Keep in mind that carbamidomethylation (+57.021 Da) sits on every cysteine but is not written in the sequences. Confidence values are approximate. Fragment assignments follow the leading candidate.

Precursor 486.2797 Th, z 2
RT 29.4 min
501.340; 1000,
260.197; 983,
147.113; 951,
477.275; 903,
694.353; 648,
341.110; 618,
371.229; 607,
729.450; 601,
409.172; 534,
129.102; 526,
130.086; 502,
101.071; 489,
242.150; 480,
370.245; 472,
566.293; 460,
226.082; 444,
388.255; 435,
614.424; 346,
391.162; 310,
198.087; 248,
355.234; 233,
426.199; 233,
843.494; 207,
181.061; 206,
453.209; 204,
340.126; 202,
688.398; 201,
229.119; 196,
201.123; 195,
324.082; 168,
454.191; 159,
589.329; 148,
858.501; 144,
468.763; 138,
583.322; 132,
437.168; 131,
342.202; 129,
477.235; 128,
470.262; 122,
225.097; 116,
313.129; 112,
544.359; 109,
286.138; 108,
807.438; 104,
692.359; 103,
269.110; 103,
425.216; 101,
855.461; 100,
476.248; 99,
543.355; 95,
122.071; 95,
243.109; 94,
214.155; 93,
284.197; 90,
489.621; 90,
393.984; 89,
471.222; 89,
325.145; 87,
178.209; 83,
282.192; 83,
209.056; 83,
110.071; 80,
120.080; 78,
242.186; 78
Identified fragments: 501.340: y4 | 260.197: y2 | 147.113: y1 | 477.275: prec-H2O^2 | 694.353: b6-H2O | 341.110: b3-NH3 | 371.229: y3-NH3 | 729.450: y6 | 129.102: y1-H2O | 130.086: y1-NH3 | 101.071: a1 | 242.150: internal LQ | 370.245: y3-H2O | 566.293: b5-H2O | 226.082: b2-NH3 | 388.255: y3 | 614.424: y5 | 355.234: internal LLQ | 843.494: y7 | 453.209: b4-H2O | 340.126: b3-H2O | 229.119: internal DL | 201.123: internal DL-CO | 454.191: b4-NH3 | 342.202: internal DLL | 470.262: internal DLLQ | 225.097: b2-H2O | 807.438: b7-H2O | 243.109: b2 | 214.155: internal LQ-CO | 471.222: b4 | 242.186: y2-H2O
Top candidate: QNDLLQIK
ID confidence: firm
Theoretical neutral mass: 970.5447 Da; Precursor mass error: +0.1 ppm; Intensity explained: 74%; Cleavages seen: 7 of 7; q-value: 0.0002; Taxon: Flavobacterium johnsoniae

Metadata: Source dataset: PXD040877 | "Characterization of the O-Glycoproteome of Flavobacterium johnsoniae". Sampled organism(s): Flavobacterium johnsoniae UW101. The sample: strain: UW101; extract: SDS-PAGE gel bands, trypsin digest. Enzymatic digestion was performed using trypsin. The instrument was Orbitrap Fusion Lumos.